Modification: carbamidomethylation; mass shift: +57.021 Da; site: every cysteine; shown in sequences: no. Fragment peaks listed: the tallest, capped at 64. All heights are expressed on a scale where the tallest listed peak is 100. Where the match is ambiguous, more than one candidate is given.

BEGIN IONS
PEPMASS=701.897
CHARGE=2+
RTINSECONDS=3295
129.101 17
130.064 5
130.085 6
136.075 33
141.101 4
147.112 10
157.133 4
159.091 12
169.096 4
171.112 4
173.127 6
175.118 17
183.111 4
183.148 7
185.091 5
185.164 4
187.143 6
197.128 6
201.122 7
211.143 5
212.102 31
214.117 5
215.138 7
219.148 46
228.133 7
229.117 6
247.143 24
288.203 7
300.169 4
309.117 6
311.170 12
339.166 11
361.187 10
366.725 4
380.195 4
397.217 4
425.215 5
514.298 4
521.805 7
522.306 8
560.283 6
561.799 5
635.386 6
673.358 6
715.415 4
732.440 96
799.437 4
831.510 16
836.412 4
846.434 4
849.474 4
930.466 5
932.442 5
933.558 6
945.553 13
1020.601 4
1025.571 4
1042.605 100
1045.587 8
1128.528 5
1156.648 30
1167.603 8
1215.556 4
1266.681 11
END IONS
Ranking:
1. FVNPNVPISFLR (confident)
Modified residues: none
Elemental formula: C67H103N17O16
Calculated mass: 1401.7769 Da
Intensity explained: 66%
Bonds covered: 9 of 11
Order not shown by the fragments: F1-V2, S9-F10
Peak labels:
1042.61 y9
732.44 y6
219.15 a2
212.10 internal NP
1156.65 y10
247.14 b2
175.12 y1
831.51 y7
945.55 y8
311.17 internal VNP
361.19 b3
522.31 y4
201.12 internal IS
183.15 internal PI-CO
288.20 y2
521.81 y9++
197.13 internal VP
635.39 y5
173.13 internal IS-CO
425.22 internal VNPN
211.14 internal PI
214.12 internal VN
366.73 y6++
183.11 internal IS-H2O
715.42 y6-NH3
1025.57 y9-NH3

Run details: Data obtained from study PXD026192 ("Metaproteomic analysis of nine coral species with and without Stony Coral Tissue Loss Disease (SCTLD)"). Proteolytic enzyme: trypsin. MS/MS acquired on Orbitrap Fusion Lumos.